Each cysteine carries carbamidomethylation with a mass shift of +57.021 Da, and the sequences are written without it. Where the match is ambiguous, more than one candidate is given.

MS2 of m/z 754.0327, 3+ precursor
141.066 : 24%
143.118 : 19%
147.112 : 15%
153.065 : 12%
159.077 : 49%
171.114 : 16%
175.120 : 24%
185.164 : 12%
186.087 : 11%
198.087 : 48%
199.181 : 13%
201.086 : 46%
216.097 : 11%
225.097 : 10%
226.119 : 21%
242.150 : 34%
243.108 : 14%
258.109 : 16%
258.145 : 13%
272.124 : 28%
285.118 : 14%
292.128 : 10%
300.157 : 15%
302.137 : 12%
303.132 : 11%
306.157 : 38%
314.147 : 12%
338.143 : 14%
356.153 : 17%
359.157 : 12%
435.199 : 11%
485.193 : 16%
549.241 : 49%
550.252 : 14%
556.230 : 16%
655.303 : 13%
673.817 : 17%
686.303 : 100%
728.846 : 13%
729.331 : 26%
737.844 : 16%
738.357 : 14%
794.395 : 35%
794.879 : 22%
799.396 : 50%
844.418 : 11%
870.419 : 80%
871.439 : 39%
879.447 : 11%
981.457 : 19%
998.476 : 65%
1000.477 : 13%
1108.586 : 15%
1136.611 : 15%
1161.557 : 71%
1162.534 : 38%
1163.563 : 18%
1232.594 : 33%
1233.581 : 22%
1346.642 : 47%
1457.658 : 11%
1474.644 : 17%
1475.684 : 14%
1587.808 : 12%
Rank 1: GTGSAEAVLQNAYQAIHNEMR - confident
Formula: C94H150N30O33S | Monoisotopic mass: 2259.0702 Da | Mass error: +2.7 ppm | Explained intensity: 74% | Bond coverage: 17 of 20 | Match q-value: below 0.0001 | Source protein: A-kinase anchor protein 3 (AKAP3, O75969)
Fragment assignments: 141.066 = b2-H2O, 143.118 = int. AV-CO, 159.077 = b2, 171.114 = int. AV, 175.120 = y1, 186.087 = int. NA, 198.087 = b3-H2O, 201.086 = int. AE, 216.097 = b3, 242.150 = int. LQ, 243.108 = int. QN, 272.124 = int. AEA, 285.118 = b4-H2O, 292.128 = int. YQ, 300.157 = int. EAV, 303.132 = b4, 306.157 = y2, 314.147 = int. QNA, 356.153 = b5-H2O, 359.157 = int. SAEA, 435.199 = y3, 485.193 = b6-H2O, 549.241 = y4, 556.230 = b7-H2O, 655.303 = b8-H2O, 673.817 = y11²⁺, 686.303 = y5, 728.846 = y12-H2O²⁺, 729.331 = y12-NH3²⁺, 737.844 = y12²⁺, 794.395 = y13²⁺, 799.396 = y6, 870.419 = y7, 879.447 = y15²⁺, 981.457 = y8-NH3, 998.476 = y8, 1161.557 = y9, 1232.594 = y10, 1346.642 = y11, 1457.658 = y12-NH3

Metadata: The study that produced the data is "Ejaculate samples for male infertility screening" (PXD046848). The sample was taken from Homo sapiens. The protease used was trypsin. MS/MS acquired on Q Exactive HF.